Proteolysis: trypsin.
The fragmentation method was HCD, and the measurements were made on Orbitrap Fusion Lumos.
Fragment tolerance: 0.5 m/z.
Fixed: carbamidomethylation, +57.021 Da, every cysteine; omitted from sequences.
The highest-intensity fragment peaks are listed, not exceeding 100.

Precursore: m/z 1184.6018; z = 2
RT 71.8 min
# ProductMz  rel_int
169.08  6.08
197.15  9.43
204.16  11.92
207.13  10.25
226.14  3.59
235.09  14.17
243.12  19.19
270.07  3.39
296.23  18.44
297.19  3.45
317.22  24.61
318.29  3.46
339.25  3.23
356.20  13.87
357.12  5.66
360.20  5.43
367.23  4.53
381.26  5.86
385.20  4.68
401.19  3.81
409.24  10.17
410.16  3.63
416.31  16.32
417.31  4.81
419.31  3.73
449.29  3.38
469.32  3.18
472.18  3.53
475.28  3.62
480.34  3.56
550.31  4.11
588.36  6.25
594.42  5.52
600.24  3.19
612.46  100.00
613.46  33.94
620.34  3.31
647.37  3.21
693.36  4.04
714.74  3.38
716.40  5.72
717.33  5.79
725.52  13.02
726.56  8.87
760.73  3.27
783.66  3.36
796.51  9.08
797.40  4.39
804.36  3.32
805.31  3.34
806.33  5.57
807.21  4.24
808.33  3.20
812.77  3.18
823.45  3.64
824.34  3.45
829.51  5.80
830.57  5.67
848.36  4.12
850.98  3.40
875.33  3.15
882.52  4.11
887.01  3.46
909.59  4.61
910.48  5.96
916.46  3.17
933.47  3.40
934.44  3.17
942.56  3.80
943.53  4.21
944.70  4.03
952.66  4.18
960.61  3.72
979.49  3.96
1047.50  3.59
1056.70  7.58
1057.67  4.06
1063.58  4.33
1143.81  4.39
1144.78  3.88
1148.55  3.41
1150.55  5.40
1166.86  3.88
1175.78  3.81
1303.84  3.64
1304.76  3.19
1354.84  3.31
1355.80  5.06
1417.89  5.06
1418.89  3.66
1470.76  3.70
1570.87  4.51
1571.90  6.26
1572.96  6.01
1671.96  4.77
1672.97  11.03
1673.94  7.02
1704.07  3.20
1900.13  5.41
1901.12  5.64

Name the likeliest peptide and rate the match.
#1 AYVDTDGTQNCSFLAIPVVLGK | firm

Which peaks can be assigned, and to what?
y2 at 204.16, a2 at 207.13, b2 at 235.09, y3 at 317.22, y4 at 416.31, y4 iso1 at 417.31, b4 at 449.29, b5 at 550.31, y6-H2O at 594.42, y6 at 612.46, y6 iso1 at 613.46, b6-H2O at 647.37, y7 at 725.52, y8 at 796.51, y8 iso1 at 797.40, b8-H2O at 805.31, b8 at 823.45, y9 at 909.59, b9-H2O at 933.47, y18^2+ at 960.61, b10-H2O at 1047.50, y10 at 1056.70, y10 iso1 at 1057.67, y11 at 1143.81, y11 iso1 at 1144.78, y12 at 1303.84, y12 iso1 at 1304.76, y13 at 1417.89, y13 iso1 at 1418.89, y16 at 1704.07

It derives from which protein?
malate dehydrogenase (Tb10.61.0980, Q387X2), residues 260 to 281.

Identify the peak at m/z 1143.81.
Ion y11 is the peak at m/z 1143.81: the last 11 residues (SFLAIPVVLGK), charge 1+.

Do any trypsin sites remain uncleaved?
It has none.